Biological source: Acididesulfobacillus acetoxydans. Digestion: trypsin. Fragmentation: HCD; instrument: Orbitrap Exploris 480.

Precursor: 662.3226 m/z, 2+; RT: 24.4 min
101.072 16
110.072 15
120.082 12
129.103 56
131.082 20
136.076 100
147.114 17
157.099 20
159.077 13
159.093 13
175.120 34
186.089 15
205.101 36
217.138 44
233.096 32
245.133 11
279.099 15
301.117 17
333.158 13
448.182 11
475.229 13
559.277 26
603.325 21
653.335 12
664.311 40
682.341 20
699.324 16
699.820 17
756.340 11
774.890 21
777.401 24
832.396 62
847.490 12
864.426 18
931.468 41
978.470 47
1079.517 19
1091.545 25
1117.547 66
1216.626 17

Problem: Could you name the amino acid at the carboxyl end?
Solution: That is arginine (R).

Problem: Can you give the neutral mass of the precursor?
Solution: 1322.631 Da, from (m/z − 1.00728) × 2.

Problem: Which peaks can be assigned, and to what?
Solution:
175.120 y1 +R
664.311 y6
777.401 y7 +I
864.426 y8 +S
978.470 y9 +N
1091.545 y10 +L
233.096 b2 +TM
205.101 a2

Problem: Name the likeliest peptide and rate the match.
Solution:
- TMLNSISMEAAR: 0.90